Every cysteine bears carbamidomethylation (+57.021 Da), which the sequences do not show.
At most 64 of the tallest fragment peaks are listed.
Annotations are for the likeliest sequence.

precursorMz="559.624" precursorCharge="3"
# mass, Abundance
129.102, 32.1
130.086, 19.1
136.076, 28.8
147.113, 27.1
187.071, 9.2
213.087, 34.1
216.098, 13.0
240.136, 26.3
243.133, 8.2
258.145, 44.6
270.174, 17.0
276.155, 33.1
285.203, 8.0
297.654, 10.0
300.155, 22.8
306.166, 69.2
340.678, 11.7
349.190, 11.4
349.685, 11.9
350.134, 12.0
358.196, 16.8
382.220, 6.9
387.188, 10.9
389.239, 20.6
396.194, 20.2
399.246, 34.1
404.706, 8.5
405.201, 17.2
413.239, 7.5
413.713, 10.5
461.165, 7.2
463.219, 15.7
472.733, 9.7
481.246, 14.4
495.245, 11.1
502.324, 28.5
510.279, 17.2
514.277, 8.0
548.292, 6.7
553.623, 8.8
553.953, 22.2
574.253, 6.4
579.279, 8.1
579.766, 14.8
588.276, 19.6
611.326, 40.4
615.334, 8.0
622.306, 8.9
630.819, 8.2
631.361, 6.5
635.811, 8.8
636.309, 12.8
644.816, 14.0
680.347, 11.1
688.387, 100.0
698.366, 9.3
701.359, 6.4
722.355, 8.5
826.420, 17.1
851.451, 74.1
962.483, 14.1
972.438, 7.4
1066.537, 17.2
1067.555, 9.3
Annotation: y1 +K (147.11), y2 +E (276.16), y3 +I (389.24), y4 +L (502.32), y5 +E (631.36), y6 +G (688.39), y7 +Y (851.45), y9 +SQ (1066.54), b2 +RK (285.20), b3 +N (399.25), b5 +PD (611.33), b5^2 (306.17), b6^2 +S (349.69), b7 +Q (826.42), b7^2 (413.71), b8^2 +Y (495.25), b10^2 +GE (588.28), b11^2 +L (644.82), b12^2 +I (701.36), y1-18 (129.10), y1-17 (130.09), y2-18 (258.15), y8-17 (962.48), b3-17 (382.22), b5-17^2 (297.65), b6-18 (680.35), b6-18^2 (340.68), b7-18^2 (404.71), b7-17^2 (405.20), b10-17^2 (579.77), b11-18^2 (635.81), b11-17^2 (636.31), precursor-18^3 (553.62), precursor-17^3 (553.95), int(GE) (187.07), int(PD) (213.09), int(SQ) (216.10), int(EL) (243.13), int(GEL) (300.16), int(YGE) (350.13), int(GELI) (413.24), int(YGEL) (463.22), imm. Y (136.08)
Putative peptide: RKNPDSQYGELIEK - 99%
Modifications: none; Formula: C72H117N21O25; Source protein: UMP-CMP kinase (CMPK1, P30085); Location: 42-55; Protein's organism: Homo sapiens; Order not fixed by the main ion series: R1-K2, P4-D5

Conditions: This one is from Homo sapiens. The fragments were produced by HCD.